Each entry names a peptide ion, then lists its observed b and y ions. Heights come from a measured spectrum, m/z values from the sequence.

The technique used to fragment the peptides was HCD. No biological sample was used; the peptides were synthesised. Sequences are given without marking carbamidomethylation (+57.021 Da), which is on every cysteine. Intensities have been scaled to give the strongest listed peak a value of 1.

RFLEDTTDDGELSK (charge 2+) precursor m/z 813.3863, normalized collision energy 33
147.113	0.48 <y(1)>
234.145	0.95 <y(2)>
304.177	0.05 <b(2)>
347.229	0.45 <y(3)>
533.293	0.38 <y(5)>
546.303	0.19 <b(4)>
648.320	0.29 <y(6)>
661.330	0.62 <b(5)>
762.378	0.19 <b(6)>
763.347	0.17 <y(7)>
863.426	0.17 <b(7)>
864.395	0.07 <y(8)>
965.442	0.17 <y(9)>
978.453	0.60 <b(8)>
1080.469	0.07 <y(10)>
1093.480	0.52 <b(9)>
1150.501	0.26 <b(10)>
1279.544	1.00 <b(11)>
1392.628	0.24 <b(12)>

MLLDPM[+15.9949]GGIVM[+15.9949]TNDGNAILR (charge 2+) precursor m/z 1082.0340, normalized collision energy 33
175.119	0.38 <y(1)>
245.132	0.67 <b(2)>
288.203	0.28 <y(2)>
358.216	0.11 <b(3)>
401.287	0.14 <y(3)>
472.324	0.14 <y(4)>
473.243	0.18 <b(4)>
560.774	0.02 <y(10)++>
570.296	0.03 <b(5)>
586.367	0.05 <y(5)>
610.309	0.05 <y(11)++>
643.389	1.00 <y(6)>
717.331	0.04 <b(6)>
723.872	0.02 <y(14)++>
758.416	0.21 <y(7)>
797.390	0.04 <y(15)++>
831.374	0.12 <b(8)>
845.916	0.63 <y(16)++>
872.458	0.44 <y(8)>
903.430	0.02 <y(17)++>
944.458	0.09 <b(9)>
973.506	0.74 <y(9)>
1043.526	0.04 <b(10)>
1120.542	0.77 <y(10)>
1219.610	0.72 <y(11)>
1332.694	0.13 <y(12)>
1389.715	0.16 <y(13)>
1446.737	0.47 <y(14)>
1593.772	0.06 <y(15)>
1690.825	0.16 <y(16)>
1805.852	0.03 <y(17)>

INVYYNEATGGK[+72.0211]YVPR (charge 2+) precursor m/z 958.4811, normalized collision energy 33
175.119	0.15 <y(1)>
228.134	1.00 <b(2)>
272.172	0.73 <y(2)>
327.203	0.43 <b(3)>
371.240	0.16 <y(3)>
490.266	0.05 <b(4)>
534.303	0.16 <y(4)>
653.329	0.02 <b(5)>
734.420	0.05 <y(5)>
791.441	0.18 <y(6)>
795.383	0.02 <y(13)++>
848.462	0.58 <y(7)>
949.510	0.65 <y(8)>
1020.547	0.86 <y(9)>
1149.590	0.46 <y(10)>
1263.633	0.90 <y(11)>
1382.659	0.02 <b(12)>
1426.696	0.76 <y(12)>
1545.722	0.01 <b(13)>
1589.759	0.35 <y(13)>
1688.828	0.04 <y(14)>
1802.871	0.01 <y(15)>

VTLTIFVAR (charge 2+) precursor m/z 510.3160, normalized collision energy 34
175.119	0.32 <y(1)>
201.123	0.32 <b(2)>
246.156	0.05 <y(2)>
314.207	0.04 <b(3)>
345.224	0.11 <y(3)>
415.255	0.06 <b(4)>
492.293	0.63 <y(4)>
605.377	0.51 <y(5)>
706.425	1.00 <y(6)>
819.509	0.92 <y(7)>
920.556	0.30 <y(8)>

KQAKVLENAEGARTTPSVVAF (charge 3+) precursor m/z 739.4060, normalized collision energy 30
166.086	0.50 <y(1)>
237.123	0.52 <y(2)>
257.161	0.02 <b(2)>
328.198	0.03 <b(3)>
336.192	0.04 <y(3)>
456.293	0.04 <b(4)>
491.788	0.02 <b(9)++>
555.361	0.04 <b(5)>
556.309	0.02 <b(10)++>
619.345	0.02 <y(6)>
668.445	0.03 <b(6)>
797.488	0.03 <b(7)>
799.436	0.11 <b(15)++>
891.479	0.42 <b(17)++>
941.013	1.00 <b(18)++>
977.541	0.04 <y(9)>
990.547	0.35 <b(19)++>
1026.066	0.09 <b(20)++>

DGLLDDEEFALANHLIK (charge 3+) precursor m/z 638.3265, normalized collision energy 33
147.113	0.61 <y(1)>
173.056	0.80 <b(2)>
260.197	0.21 <y(2)>
286.140	1.00 <b(3)>
373.281	0.16 <y(3)>
399.224	0.15 <b(4)>
624.383	0.30 <y(5)>
695.420	0.40 <y(6)>
808.504	0.43 <y(7)>
879.541	0.69 <y(8)>
1026.609	0.37 <y(9)>
1155.652	0.14 <y(10)>

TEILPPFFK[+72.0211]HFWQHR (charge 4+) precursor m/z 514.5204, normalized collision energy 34
175.119	0.35 <y(1)>
231.098	0.98 <b(2)>
312.178	0.19 <y(2)>
344.182	0.60 <b(3)>
387.196	0.05 <y(5)++>
440.236	0.28 <y(3)>
455.725	0.29 <y(6)++>
457.266	0.31 <b(4)>
501.254	0.23 <y(10)+++>
533.605	0.43 <y(11)+++>
554.318	0.14 <b(5)>
555.783	0.26 <y(7)++>
626.316	0.50 <y(4)>
629.317	0.34 <y(8)++>
651.371	0.04 <b(6)>
702.852	0.35 <y(9)++>
751.378	1.00 <y(10)++>
773.384	0.69 <y(5)>
799.904	0.60 <y(11)++>
910.443	0.60 <y(6)>
1110.559	0.14 <y(7)>
1257.628	0.13 <y(8)>
1404.696	0.04 <y(9)>
1501.749	0.05 <y(10)>